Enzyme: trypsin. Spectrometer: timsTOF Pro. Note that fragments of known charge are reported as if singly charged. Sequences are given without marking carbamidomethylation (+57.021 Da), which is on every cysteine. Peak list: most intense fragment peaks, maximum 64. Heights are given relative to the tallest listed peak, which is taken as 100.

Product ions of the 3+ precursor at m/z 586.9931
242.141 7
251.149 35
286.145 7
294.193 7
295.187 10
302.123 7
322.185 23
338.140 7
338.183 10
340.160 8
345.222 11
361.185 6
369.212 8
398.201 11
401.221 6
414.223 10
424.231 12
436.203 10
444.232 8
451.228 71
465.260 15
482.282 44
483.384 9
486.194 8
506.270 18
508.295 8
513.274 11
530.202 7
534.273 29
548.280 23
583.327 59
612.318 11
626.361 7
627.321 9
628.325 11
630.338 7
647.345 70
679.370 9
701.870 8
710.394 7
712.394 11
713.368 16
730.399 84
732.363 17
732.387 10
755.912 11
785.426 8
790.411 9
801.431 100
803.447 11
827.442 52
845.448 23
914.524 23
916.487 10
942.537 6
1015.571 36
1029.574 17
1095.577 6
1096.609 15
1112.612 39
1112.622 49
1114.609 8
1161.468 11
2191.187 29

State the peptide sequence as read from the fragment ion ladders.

Precursor record: m/z 586.9931 | charge 3+ | neutral mass 1757.957 Da.

y series, read from the C-terminus, starting from water plus a proton (19.018):
y? 345.222: +326.204 = a gap that this step does not resolve
y? 482.282: +137.060 = H
y? 583.327: +101.045 = T
y? 730.399: +147.072 = F
y? 801.431: +71.032 = A
y? 914.524: +113.093 = L/I
y? 1015.571: +101.047 = T
y? 1112.622: +97.051 = P
Remainder from the last y ion to MH+: 646.34 = a gap that this step does not resolve

b-ion ladder, read starting at the N-terminus, from a single proton (1.007):
b2 251.149: +250.142 = a gap consistent with H + L/I
b3 322.185: +71.036 = A
b4 451.228: +129.043 = E
b5 548.280: +97.052 = P
b6 647.345: +99.065 = V
b8 845.448: +198.103 = a gap consistent with P + T
b10 1029.574: +184.126 = a gap consistent with A + L/I

Combined: {250.142}AEPVPTLAFTH{326.204}. These steps give only the mass of each gap. Read L as L or I.

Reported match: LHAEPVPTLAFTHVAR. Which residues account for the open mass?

250.142: LH, 250.143 by calculation
326.204: VAR, 326.207 by calculation
The peptide's calculated mass is 1757.958 Da.

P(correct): 99%
Matched peaks: 251.149: b2; 294.193: a3; 322.185: b3; 338.183: internal THV; 345.222: y3; 401.221: y7++; 414.223: b8-H2O++; 451.228: b4; 465.260: y4-NH3; 482.282: y4; 508.295: y9++; 548.280: b5; 583.327: y5; 630.338: b12-H2O++; 647.345: b6; 710.394: y13-H2O++; 712.394: y6-H2O; 713.368: y6-NH3; 730.399: y6; 801.431: y7; 827.442: b8-H2O; 845.448: b8; 914.524: y8; 1015.571: y9; 1029.574: b10; 1095.577: y10-NH3; 1112.622: y10